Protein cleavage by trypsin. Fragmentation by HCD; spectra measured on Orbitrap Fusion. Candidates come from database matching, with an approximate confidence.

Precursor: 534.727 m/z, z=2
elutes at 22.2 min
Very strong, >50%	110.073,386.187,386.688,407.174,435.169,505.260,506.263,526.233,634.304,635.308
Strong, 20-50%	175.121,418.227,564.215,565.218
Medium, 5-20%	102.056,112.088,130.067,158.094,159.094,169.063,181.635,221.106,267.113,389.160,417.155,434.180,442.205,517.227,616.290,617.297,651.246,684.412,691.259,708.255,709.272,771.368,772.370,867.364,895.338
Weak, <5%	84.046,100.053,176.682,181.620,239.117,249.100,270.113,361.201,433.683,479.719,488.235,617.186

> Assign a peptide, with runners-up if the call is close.
  [Gln->pyro-Glu]-QGEHESGWR - very strong, 99%

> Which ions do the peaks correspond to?
505.260 y4 | 110.073 imm(H) | 634.304 y5 | 435.169 b4 | 407.174 a4 | 386.187 y6^2 | 175.121 y1 | 564.215 b5 | 418.227 y3 | 159.094 imm(W) | 158.094 y1-NH3 | 267.113 int EH | 651.246 b6 | 102.056 imm(E) | 417.155 b4-H2O | 169.063 b2 | 771.368 y6 | 616.290 y5-H2O | 112.088 imm(R-NH3) | 239.117 int EH-CO | 488.235 y4-NH3 | 361.201 y2 | 84.046 a1 | 270.113 a3

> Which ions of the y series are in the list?
y1, y2, y3, y4, y5 and y6.

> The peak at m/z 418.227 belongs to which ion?
At m/z 418.227: y3, corresponding to the last 3 residues (GWR), charge 1+.

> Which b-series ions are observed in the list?
b2, b4, b5 and b6.